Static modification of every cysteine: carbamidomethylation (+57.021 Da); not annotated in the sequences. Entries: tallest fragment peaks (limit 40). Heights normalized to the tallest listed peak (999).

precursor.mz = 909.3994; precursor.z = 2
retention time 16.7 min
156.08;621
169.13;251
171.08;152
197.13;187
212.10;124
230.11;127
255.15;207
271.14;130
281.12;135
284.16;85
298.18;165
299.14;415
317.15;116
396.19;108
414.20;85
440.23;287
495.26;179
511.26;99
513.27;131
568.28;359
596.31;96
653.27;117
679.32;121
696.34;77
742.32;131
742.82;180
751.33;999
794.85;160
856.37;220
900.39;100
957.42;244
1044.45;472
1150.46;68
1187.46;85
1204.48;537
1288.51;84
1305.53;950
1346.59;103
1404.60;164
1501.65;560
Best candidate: AGTSPVTCSTCQGAGQVH 0.99
Modified residues: only the fixed ones
Elemental formula: C71H116N24O28S2
Order not fixed by the main ion series: A1-T3, G15-Q16
Peaks accounted for: y1 +H = 156.08; y2 +V = 255.15; y4 +GQ = 440.23; y5 +A = 511.26; y6 +G = 568.28; y7 +Q = 696.34; y8 +C = 856.37; y9 +T = 957.42; y10 +S = 1044.45; y11 +C = 1204.48; y12 +T = 1305.53; y12++ = 653.27; y13 +V = 1404.60; y14 +P = 1501.65; y14++ = 751.33; y15++ +S = 794.85; b3 +AGT = 230.11; b4 +S = 317.15; b5 +P = 414.20; b6 +V = 513.27; y7-NH3 = 679.32; y11-NH3 = 1187.46; y12-NH3 = 1288.51; y14-H2O++ = 742.32; y14-NH3++ = 742.82; b3-H2O = 212.10; b4-H2O = 299.14; b5-H2O = 396.19; b6-H2O = 495.26; b7-H2O = 596.31; precursor-H2O++ = 900.39; internal PV-CO = 169.13; internal PV = 197.13; internal SPV = 284.16; internal PVT = 298.18

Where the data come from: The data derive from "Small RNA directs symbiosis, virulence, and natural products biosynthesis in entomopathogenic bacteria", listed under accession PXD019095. The analysed material came from Photorhabdus laumondii. Cleavage enzyme: trypsin. Source instrument: Q Exactive.